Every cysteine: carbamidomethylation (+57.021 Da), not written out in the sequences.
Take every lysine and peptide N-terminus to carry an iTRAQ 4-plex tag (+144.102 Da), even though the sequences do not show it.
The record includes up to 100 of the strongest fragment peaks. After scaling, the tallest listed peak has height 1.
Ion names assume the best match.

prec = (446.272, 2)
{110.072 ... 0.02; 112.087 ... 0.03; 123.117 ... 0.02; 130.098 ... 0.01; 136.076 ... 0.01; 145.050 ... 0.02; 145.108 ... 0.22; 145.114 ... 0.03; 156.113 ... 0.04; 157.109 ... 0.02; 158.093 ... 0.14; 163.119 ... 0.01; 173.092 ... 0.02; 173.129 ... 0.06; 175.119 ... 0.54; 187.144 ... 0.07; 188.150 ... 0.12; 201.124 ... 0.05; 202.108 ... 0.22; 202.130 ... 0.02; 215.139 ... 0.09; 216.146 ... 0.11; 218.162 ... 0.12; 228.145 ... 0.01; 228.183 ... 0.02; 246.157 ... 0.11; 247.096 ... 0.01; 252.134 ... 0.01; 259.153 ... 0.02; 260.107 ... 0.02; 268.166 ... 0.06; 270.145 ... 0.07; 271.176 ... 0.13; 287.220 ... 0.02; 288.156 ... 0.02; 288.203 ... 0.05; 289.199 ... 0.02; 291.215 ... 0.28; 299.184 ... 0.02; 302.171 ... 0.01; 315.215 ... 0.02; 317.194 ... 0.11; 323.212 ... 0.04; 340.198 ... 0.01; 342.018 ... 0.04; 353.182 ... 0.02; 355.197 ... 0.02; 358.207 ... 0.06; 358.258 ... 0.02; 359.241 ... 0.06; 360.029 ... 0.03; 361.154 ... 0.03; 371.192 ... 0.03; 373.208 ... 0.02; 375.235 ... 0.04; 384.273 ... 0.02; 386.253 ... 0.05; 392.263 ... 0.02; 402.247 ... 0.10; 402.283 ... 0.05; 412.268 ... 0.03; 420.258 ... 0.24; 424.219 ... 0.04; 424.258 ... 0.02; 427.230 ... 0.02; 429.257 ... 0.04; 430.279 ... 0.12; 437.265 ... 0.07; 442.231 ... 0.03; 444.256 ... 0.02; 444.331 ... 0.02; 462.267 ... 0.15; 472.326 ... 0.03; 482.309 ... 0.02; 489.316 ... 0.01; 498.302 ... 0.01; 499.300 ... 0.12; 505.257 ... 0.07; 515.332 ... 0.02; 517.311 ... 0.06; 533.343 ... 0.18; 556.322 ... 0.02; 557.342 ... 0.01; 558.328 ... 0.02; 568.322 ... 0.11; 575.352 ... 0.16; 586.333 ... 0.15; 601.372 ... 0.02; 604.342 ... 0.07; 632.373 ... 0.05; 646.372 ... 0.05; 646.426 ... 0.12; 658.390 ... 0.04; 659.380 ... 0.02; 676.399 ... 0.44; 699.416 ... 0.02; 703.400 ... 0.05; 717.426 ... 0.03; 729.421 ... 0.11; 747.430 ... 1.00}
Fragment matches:
m/z 175.119: y1
m/z 676.399: y6
m/z 145.108: intact tag
m/z 575.352: y5
m/z 462.267: y4
m/z 586.333: b5-H2O
m/z 158.093: y1-NH3
m/z 271.176: y2-NH3
m/z 188.150: a1
m/z 499.300: b4-H2O
m/z 430.279: b3
m/z 216.146: b1
m/z 317.194: b2
m/z 437.265: parent-H2O^2
m/z 604.342: b5
m/z 270.145: internal-LSS-H2O
m/z 517.311: b4
m/z 358.207: y3-NH3
m/z 402.283: a3
m/z 288.203: y2
m/z 375.235: y3
m/z 658.390: y6-H2O
m/z 112.087: Imm-R-NH3
m/z 717.426: b6
m/z 412.268: b3-H2O
m/z 558.328: y5-NH3
m/z 299.184: b2-H2O
m/z 289.199: a2
m/z 157.109: y1-H2O
m/z 699.416: b6-H2O
m/z 288.156: internal-LSS
m/z 444.256: y4-H2O
m/z 557.342: y5-H2O
m/z 302.171: internal-TLS
m/z 489.316: a4
Shortlist:
1. ATLSSIR: 99%
Formula: C35[13C]3H70N11[15N]O12; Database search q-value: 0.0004; From protein: Large ribosomal subunit protein eL28 (Rpl28, P41105); Protein positions: 88-94

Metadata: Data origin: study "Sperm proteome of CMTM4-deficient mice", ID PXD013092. Sampled organism(s): Mus musculus. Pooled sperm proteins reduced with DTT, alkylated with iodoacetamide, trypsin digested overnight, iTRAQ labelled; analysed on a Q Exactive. Proteins were digested with trypsin. Acquired on Q Exactive.